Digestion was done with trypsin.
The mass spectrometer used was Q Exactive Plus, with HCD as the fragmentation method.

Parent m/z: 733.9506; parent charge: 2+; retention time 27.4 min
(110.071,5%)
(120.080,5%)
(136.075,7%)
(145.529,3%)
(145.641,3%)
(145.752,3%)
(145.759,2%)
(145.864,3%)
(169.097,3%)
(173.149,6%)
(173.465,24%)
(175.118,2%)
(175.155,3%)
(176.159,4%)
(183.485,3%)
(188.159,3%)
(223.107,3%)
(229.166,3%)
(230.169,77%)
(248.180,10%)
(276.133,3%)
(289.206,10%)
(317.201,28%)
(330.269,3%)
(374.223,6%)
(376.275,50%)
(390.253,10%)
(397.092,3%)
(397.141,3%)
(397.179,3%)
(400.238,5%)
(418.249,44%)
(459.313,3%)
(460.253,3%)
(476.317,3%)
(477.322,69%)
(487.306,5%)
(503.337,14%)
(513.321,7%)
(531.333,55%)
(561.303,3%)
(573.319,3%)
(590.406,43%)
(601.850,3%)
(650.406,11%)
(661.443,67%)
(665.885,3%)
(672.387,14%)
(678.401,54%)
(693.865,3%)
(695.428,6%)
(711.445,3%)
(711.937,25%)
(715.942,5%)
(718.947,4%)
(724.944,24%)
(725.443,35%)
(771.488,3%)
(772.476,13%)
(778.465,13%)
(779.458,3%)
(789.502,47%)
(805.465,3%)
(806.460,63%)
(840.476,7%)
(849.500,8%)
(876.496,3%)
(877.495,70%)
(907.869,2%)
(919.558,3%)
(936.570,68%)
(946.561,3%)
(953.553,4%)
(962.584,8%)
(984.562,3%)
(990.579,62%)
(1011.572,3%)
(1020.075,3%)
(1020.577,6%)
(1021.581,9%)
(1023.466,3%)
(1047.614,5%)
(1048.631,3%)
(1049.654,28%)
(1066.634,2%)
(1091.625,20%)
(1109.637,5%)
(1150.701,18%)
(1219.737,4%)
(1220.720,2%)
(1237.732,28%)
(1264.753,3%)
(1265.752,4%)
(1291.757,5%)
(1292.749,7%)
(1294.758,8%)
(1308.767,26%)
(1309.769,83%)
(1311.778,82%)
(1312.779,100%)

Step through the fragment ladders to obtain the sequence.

The precursor has m/z 733.9506 and charge 2+, which gives a neutral mass of 1465.887 Da.

Starting from water plus a proton (19.018), the y series reads from the C-terminus:
y1 376.275: +357.257 = K(+229.16)
y2 477.322: +101.047 = T
y3 590.406: +113.084 = L/I
y4 661.443: +71.037 = A
y5 789.502: +128.059 = Q
y6 936.570: +147.068 = F
y7 1049.654: +113.084 = L/I
y8 1150.701: +101.047 = T
From the last y ion to the whole peptide (MH+): 316.19 = S with the terminal +229.16

The b-ion series, read from the N-terminus, with a start of 1.007 (one proton):
b1 317.201: +316.194 = S with the terminal +229.16
b2 418.249: +101.048 = T
b3 531.333: +113.084 = L/I
b4 678.401: +147.068 = F
b5 806.460: +128.059 = Q
b6 877.495: +71.035 = A
b7 990.579: +113.084 = L/I
b8 1091.625: +101.046 = T
Delta mass, final b ion to full peptide (MH+ minus water): 357.26 = K(+229.16)

The matching sequence is [+229.1629]-STLFQAITK[+229.1629], which has a calculated mass of 1465.891 Da. The masses do not tell L from I, so that choice is not read from the ladders.

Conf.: very strong, 99%
Fragment ions: immonium F (120.080) | intact tag (230.169) | int. FQ (276.133) | a1 (289.206) | b1 (317.201) | y1 (376.275) | a2 (390.253) | b2-H2O (400.238) | b2 (418.249) | y2-H2O (459.313) | int. LFQA (460.253) | y2 (477.322) | a3 (503.337) | b3-H2O (513.321) | b3 (531.333) | y3 (590.406) | a4 (650.406) | y4 (661.443) | b4 (678.401) | prec-H2O(2+) (724.944) | prec-NH3(2+) (725.443) | y5-H2O (771.488) | y5-NH3 (772.476) | a5 (778.465) | y5 (789.502) | b5 (806.460) | a6 (849.500) | b6 (877.495) | y6 (936.570) | a7 (962.584) | b7 (990.579) | y7 (1049.654) | b8 (1091.625) | y8 (1150.701)